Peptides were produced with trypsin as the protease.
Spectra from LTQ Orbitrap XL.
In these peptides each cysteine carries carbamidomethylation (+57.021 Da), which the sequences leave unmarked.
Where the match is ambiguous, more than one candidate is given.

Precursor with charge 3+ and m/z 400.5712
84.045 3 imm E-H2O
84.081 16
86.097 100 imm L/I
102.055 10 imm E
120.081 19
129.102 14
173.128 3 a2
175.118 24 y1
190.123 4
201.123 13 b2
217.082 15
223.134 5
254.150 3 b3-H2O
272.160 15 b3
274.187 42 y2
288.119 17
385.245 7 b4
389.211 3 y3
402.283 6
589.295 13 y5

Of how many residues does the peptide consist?
The peptide is 11 residues long.

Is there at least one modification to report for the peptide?
No, nothing to report.

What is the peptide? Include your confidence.
LSALLLAEDVR [0.99]

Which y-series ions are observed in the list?
y1, y2, y3 and y5.

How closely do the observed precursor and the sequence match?
The theoretical m/z is 400.5713, which gives an error of -0.3 ppm.

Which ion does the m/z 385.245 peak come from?
m/z 385.245 is assigned as b4, that is, the first 4 residues (LSAL), charge 1+.

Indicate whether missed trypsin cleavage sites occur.
None.